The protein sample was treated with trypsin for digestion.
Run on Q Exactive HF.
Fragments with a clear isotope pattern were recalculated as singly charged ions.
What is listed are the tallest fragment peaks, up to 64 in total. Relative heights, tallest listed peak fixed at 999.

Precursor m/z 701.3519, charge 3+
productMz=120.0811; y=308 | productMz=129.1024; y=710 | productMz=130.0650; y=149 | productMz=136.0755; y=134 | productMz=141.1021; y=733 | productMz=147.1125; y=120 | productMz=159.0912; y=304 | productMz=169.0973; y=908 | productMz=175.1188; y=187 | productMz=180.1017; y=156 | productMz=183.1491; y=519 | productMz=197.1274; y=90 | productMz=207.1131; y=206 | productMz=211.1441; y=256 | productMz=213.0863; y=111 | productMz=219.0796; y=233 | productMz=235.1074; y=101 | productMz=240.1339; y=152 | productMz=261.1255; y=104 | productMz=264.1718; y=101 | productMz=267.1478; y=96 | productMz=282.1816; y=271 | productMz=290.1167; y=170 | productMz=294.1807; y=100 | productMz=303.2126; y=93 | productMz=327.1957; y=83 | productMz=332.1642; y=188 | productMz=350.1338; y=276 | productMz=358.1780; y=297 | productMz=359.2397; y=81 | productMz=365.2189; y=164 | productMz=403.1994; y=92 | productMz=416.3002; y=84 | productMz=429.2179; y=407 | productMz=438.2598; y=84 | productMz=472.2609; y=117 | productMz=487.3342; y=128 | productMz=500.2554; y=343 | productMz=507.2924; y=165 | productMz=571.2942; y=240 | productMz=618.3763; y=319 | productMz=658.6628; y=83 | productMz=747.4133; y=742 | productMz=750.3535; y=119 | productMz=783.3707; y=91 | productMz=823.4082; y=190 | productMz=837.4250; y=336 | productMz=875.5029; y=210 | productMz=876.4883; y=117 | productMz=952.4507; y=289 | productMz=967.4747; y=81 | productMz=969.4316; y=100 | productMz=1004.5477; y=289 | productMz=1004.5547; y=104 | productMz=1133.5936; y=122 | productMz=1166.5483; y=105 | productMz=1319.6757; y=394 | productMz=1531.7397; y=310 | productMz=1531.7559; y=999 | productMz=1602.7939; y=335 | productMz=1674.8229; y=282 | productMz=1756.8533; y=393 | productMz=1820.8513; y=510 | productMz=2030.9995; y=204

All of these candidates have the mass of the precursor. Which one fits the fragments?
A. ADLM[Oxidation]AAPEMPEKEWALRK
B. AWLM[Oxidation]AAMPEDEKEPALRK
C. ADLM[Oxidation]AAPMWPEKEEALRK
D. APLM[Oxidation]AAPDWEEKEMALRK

The answer is D, APLM[Oxidation]AAPDWEEKEMALRK.

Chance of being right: 99%
Interpreted peaks:
- 129.1024: y1-H2O+
- 141.1021: a2+
- 147.1125: y1+
- 159.0912: Imm-W
- 169.0973: b2+
- 183.1491: int PL-CO
- 211.1441: int PL
- 213.0863: int PD
- 219.0796: int M[Oxidation]A
- 240.1339: int AAP
- 261.1255: int LM[Oxidation]
- 264.1718: b3-H2O+
- 282.1816: b3+
- 290.1167: int M[Oxidation]AA
- 303.2126: y2+
- 332.1642: int LM[Oxidation]A
- 358.1780: int PLM[Oxidation]
- 365.2189: b4-CH4SO+
- 403.1994: int LM[Oxidation]AA
- 416.3002: y3+
- 429.2179: b4+
- 438.2598: y7++
- 472.2609: a5+
- 487.3342: y4+
- 500.2554: b5+
- 507.2924: b6-CH4SO+
- 571.2942: b6+
- 618.3763: y5+
- 747.4133: y6+
- 783.3707: b8+
- 837.4250: y14++
- 875.5029: y7+
- 967.4747: y16++
- 969.4316: b9+
- 1004.5547: y8+
- 1133.5936: y9+
- 1319.6757: y10+
- 1531.7559: y12+
- 1602.7939: y13+
- 1820.8513: y15+
- 2030.9995: y17+